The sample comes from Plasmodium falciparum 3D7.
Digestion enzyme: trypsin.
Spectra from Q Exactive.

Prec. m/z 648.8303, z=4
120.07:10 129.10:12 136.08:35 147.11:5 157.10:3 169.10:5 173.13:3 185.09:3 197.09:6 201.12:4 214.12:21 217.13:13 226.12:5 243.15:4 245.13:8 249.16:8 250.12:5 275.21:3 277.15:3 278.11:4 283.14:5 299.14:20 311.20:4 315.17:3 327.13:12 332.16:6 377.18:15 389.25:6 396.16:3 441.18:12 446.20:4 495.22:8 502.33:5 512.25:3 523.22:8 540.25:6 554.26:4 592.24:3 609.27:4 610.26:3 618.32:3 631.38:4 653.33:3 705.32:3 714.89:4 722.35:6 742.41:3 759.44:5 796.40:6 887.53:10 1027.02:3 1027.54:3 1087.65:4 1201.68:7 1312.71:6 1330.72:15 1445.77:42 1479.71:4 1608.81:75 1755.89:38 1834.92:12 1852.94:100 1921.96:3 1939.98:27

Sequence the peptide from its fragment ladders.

A precursor at m/z 648.8303 with charge 4+ means a neutral mass of 2591.292 Da.

y ladder from the C-terminus, baseline water + proton = 19.018:
y1 147.11: +128.09 = K
y2 275.21: +128.10 = K
y3 389.25: +114.04 = N
y4 502.33: +113.08 = L/I
y5 631.38: +129.05 = E
y6 759.44: +128.06 = Q
y7 887.53: +128.09 = K
y9 1087.65: +200.12 = a gap that fits L/I + S, or T + V (order open)
y10 1201.68: +114.03 = N
y11 1330.72: +129.04 = E
y13 1608.81: +278.09 = a gap that fits D + Y, or F + M, or M + M(+15.99) (order open)
y14 1755.89: +147.08 = F
y15 1852.94: +97.05 = P
y16 1939.98: +87.04 = S
Last y ion to MH+: 652.32 = an unassigned stretch

b series from the N-terminal end, starting value H+ (1.007):
b2 214.12: +213.11 = a gap that fits G + R, or N + V (order open)
b3 377.18: +163.06 = Y
b4 540.25: +163.07 = Y
b5 653.33: +113.08 = L/I

From these steps alone: <gap 213.11>YYLSPF<gap 278.09>EN<gap 200.12>KQELNKK. L = Leu or Ile.

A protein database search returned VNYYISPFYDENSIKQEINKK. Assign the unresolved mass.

213.11: VN, 213.111 by calculation
278.09: YD, 278.090 by calculation
200.12: SI, 200.116 by calculation
The whole peptide comes to 2591.291 Da, against 2591.292 measured.

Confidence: 99%
Fragment ions:
mz,ion
147.11,y(1)
275.21,y(2)
389.25,y(3)
502.33,y(4)
631.38,y(5)
759.44,y(6)
887.53,y(7)
1087.65,y(9)
1201.68,y(10)
1330.72,y(11)
1445.77,y(12)
1608.81,y(13)
1755.89,y(14)
1852.94,y(15)
618.32,y(15)(3+)
1939.98,y(16)
214.12,b(2)
377.18,b(3)
540.25,b(4)
653.33,b(5)
129.10,y(1)-H2O
742.41,y(6)-NH3
1312.71,y(11)-H2O
796.40,y(13)-NH3(2+)
1834.92,y(15)-H2O
1921.96,y(16)-H2O
197.09,b(2)-NH3
523.22,b(4)-NH3
722.35,b(6)-H2O
512.25,a(4)
157.10,int SP-CO
173.13,int IS-CO
185.09,int SP
201.12,int IS
217.13,int PF-CO
243.15,int NK
245.13,int PF
249.16,int YI-CO
250.12,int NY-CO
277.15,int YI
278.11,int NY
299.14,int YY-CO
315.17,int NSI
327.13,int YY
332.16,int SPF
441.18,int NYY
495.22,int SPFY
554.26,int NYYI
136.08,imm(Y)